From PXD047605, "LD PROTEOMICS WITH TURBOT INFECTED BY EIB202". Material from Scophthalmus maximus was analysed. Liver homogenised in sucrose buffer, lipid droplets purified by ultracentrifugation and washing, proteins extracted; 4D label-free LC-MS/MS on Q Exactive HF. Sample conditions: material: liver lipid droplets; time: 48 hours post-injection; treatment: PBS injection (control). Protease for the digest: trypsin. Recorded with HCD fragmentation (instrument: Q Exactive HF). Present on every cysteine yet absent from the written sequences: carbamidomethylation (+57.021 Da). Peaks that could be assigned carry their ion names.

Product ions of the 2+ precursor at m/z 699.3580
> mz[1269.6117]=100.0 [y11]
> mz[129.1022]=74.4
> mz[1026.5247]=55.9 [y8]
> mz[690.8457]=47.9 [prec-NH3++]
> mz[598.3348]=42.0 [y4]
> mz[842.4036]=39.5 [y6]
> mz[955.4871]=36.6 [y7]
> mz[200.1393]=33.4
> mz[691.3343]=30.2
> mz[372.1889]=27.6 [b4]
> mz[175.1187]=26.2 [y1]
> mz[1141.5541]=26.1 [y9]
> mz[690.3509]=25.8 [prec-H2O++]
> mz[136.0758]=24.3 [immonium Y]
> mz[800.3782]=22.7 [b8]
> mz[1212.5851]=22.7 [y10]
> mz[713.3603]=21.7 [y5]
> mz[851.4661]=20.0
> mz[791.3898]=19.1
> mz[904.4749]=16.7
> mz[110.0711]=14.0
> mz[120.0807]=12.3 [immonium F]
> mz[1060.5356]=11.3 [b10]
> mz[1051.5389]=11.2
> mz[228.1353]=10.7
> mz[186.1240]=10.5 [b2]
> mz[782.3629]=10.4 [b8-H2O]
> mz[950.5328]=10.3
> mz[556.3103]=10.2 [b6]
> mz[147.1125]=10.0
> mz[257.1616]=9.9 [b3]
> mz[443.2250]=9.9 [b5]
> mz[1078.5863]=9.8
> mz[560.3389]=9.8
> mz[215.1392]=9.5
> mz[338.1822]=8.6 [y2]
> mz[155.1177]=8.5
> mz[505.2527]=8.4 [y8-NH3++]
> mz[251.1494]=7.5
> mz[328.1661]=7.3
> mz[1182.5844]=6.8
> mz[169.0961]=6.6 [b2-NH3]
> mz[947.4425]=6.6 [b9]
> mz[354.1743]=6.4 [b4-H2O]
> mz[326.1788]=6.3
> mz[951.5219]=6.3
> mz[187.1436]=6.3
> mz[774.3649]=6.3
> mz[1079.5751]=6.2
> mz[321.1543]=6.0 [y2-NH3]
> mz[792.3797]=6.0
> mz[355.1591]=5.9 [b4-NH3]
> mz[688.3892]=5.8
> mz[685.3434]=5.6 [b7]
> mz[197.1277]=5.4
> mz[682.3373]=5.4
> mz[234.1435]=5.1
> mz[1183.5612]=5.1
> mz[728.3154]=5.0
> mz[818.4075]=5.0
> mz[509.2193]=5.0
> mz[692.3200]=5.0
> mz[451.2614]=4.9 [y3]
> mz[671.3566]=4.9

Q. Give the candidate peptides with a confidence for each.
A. KGADALEDFLYR (very strong)
Likely interfering peptide: NINADEAAAM(+15.99)GAVYQAAALSK [z=3] - y1 147.1125, b2 228.1353, y2 234.1435, y6 560.3389, b7 728.3154, y8 851.4661, y9 950.5328, y11 1078.5863